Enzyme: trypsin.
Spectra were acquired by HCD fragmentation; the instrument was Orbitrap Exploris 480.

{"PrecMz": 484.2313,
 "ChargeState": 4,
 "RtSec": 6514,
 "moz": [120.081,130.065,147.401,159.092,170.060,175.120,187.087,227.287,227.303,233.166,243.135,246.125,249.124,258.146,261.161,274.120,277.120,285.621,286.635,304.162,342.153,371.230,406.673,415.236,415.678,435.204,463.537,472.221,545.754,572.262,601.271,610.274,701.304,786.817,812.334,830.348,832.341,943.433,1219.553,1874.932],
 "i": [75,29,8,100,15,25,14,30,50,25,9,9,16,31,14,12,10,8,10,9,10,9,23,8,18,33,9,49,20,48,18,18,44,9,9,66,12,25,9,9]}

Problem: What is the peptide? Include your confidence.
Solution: SGLLASWEFLEEHMER
Posterior probability: 0.99
Could also be: nothing close

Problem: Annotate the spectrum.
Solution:
m/z 175.12: y1
m/z 304.16: y2
m/z 435.20: y3
m/z 572.26: y4
m/z 286.64: y4++
m/z 701.30: y5
m/z 830.35: y6
m/z 415.68: y6++
m/z 943.43: y7
m/z 472.22: y7++
m/z 545.75: y8++
m/z 1219.55: y9
m/z 610.27: y9++
m/z 258.15: b3
m/z 371.23: b4
m/z 342.15: y5-H2O++
m/z 812.33: y6-H2O
m/z 406.67: y6-H2O++
m/z 601.27: y9-H2O++
m/z 233.17: internal FL-CO
m/z 243.14: internal LE
m/z 246.13: internal SW-CO
m/z 249.12: internal EF-CO
m/z 261.16: internal FL
m/z 274.12: internal SW
m/z 277.12: internal EF
m/z 120.08: imm F
m/z 159.09: imm W

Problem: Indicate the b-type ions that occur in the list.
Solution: b3 and b4.

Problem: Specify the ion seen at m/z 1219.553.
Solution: The peak at m/z 1219.553 comes from y9, that is, the last 9 residues (EFLEEHMER), charge 1+.

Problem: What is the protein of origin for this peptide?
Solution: Acetyl-CoA carboxylase 1 (ACC1, Q38970), residues 1096 to 1111.